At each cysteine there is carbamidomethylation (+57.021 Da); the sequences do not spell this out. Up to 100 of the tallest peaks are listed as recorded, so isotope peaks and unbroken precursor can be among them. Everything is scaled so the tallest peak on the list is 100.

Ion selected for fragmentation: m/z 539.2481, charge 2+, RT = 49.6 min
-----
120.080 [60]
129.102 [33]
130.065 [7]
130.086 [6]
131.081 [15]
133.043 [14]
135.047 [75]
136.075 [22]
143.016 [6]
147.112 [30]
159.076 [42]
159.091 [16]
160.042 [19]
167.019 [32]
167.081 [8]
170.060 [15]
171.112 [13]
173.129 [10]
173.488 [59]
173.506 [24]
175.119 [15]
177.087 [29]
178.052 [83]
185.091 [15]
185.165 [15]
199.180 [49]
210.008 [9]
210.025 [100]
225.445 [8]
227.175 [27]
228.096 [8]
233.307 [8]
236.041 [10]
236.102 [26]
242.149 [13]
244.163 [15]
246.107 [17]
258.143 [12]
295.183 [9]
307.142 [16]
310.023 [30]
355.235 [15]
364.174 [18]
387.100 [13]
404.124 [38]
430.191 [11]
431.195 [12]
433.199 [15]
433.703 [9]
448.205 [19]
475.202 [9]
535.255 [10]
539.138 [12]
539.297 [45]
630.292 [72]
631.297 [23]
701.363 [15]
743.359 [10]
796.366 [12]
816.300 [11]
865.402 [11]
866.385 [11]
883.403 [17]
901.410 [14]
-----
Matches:
- LLQCDPSSAS, leaning, 65%
Fragment annotation:
y2: 177.087
y5: 448.205
b2: 227.175
b3: 355.235
b5: 630.292
b8: 901.410
y2-H2O: 159.076
y3-H2O: 246.107
y5-H2O: 430.191
b7-H2O: 796.366
b8-H2O: 883.403
a2: 199.180
int(QCD): 404.124
C(cam) immonium: 133.043
b5 isotope: 631.297

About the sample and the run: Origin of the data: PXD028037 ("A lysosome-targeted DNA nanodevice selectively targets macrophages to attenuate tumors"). In terms of species, the sample is from Mus musculus. The study asks why tumor-associated macrophages cross-present antigens poorly, linking this to hyperactive lysosomal cysteine protease activity, and tests a lysosome-targeted DNA nanodevice (E64-DNA) that inhibits these proteases in mouse tumor models. Proteomics compared whole-cell lysates of M1 and M2 bone marrow-derived macrophages and sorted M1-like and M2-like tumor-associated macrophages. The digestion used trypsin. Instrument used: Orbitrap Fusion Lumos. Fragmentation used: HCD.